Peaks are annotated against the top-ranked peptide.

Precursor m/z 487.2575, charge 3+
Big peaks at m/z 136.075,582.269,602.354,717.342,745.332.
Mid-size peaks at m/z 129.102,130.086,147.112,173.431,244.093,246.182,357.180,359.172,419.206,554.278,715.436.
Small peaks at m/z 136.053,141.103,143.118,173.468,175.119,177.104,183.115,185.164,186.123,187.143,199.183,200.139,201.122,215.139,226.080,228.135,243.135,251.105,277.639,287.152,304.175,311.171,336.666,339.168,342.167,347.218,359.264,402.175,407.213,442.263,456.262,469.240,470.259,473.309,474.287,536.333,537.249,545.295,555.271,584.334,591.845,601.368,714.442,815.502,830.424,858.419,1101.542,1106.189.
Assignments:
  129.102 y1-H2O
  130.086 y1-NH3
  136.075 imm. Y
  147.112 y1
  200.139 internal-NI-CO
  215.139 internal-IE-CO
  228.135 internal-NI
  243.135 internal-IE
  244.093 internal-EN
  246.182 y2
  287.152 b2-NH3
  304.175 b2
  339.168 internal-IEN-H2O
  357.180 internal-IEN
  359.264 y3
  402.175 b3-NH3
  419.206 b3
  470.259 internal-IENI
  473.309 y4
  582.269 b4
  584.334 y5-H2O
  602.354 y5
  715.436 y6
  717.342 a5
  745.332 b5
  830.424 a6
  858.419 b6
Candidates, best first:
1. FRDYYIENIVK [confident, 99%]
Chemical formula: C69H102N16O19; Precursor mass error: -0.0 ppm; Share of listed intensity explained: 69%; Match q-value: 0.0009; Observed mass: 1458.751 Da; Order not shown by the fragments: F1-R2

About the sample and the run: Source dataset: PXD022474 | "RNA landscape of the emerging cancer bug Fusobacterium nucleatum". Sample: Fusobacterium nucleatum subsp. nucleatum ATCC 23726. Conditions of this sample: strain: ATCC 23726. Digestion of the proteins employed trypsin. For these measurements the instrument was Orbitrap Fusion and fragmentation was done by HCD.